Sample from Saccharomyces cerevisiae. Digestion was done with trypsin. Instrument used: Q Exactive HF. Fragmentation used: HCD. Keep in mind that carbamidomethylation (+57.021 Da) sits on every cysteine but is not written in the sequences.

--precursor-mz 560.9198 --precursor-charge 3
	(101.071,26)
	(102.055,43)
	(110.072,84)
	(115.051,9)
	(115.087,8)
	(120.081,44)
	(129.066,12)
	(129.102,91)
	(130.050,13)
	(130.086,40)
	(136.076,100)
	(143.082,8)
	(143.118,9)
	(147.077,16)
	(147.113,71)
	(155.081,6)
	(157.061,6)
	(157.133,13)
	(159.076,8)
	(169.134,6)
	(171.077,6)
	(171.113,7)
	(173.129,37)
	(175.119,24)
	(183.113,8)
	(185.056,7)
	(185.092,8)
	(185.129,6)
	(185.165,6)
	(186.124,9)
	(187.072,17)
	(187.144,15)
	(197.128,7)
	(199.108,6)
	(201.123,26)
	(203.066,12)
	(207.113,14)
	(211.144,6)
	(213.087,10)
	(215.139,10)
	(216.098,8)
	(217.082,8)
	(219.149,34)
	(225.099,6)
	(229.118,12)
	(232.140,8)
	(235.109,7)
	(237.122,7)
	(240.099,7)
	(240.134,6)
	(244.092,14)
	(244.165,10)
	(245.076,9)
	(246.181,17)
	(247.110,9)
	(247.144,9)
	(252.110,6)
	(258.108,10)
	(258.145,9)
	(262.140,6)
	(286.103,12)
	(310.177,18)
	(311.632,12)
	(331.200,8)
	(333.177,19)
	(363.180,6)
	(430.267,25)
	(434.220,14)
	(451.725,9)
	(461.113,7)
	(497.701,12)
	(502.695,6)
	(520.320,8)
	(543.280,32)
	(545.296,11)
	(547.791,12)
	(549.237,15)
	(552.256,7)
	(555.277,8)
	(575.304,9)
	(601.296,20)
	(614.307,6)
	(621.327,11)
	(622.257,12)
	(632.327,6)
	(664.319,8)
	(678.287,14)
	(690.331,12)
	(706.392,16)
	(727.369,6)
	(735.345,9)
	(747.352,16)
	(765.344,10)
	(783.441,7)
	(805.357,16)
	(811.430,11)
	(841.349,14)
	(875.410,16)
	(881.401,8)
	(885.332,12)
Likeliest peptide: KTLSDSDEDDDDVVK [confident]
Formula: C67H109N17O33; Theoretical neutral mass: 1679.7374 Da; Share of listed intensity explained: 26%; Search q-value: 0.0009; Organism: Saccharomyces cerevisiae; Measured neutral mass: 1679.738 Da
Fragment ions:
- 102.055: imm E
- 129.102: y1-H2O
- 130.086: y1-NH3
- 147.113: y1
- 173.129: y3^2+
- 246.181: y2
- 430.267: b4
- 545.296: b5
- 575.304: y5
- 632.327: b6
- 690.331: y6
- 747.352: b7
- 805.357: y7